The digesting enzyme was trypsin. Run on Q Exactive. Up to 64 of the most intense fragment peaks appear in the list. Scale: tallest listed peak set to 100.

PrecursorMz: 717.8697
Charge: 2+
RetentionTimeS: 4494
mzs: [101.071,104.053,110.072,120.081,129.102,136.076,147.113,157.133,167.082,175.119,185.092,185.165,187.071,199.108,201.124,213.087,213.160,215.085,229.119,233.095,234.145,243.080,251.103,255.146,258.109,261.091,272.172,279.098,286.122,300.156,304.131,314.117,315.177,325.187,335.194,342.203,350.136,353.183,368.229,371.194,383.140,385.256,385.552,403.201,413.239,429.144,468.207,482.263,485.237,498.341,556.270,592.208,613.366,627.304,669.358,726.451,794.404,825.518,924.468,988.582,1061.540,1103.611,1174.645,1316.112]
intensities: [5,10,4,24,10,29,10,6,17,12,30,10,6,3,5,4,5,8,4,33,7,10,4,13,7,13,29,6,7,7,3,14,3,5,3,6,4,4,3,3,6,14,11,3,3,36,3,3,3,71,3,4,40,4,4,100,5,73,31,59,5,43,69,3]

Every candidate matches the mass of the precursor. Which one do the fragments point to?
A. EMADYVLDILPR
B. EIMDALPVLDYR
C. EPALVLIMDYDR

Candidate A, EMADYVLDILPR.

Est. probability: 99%
Peak identities: 175.119 y1 | 272.172 y2 | 385.256 y3 | 498.341 y4 | 613.366 y5 | 726.451 y6 | 825.518 y7 | 988.582 y8 | 1103.611 y9 | 1174.645 y10 | 261.091 b2 | 255.146 y2-NH3 | 368.229 y3-NH3 | 243.080 b2-H2O | 314.117 b3-H2O | 429.144 b4-H2O | 592.208 b5-H2O | 233.095 a2 | 304.131 a3 | 185.165 internal VL-CO | 187.071 internal AD | 201.124 internal LD-CO | 213.160 internal VL | 229.119 internal LD | 251.103 internal DY-CO | 279.098 internal DY | 342.203 internal LDI | 350.136 internal ADY | 104.053 imm. M | 136.076 imm. Y
Likely co-fragmented peptide: IADALNAALVDMEQIQIHPTVEYTSK/4 at m/z 718.37, with 147.113 y1 | 234.145 y2 | 300.156 b3 | 335.194 y3 | 371.194 b4 | 669.358 b7 | 924.468 y8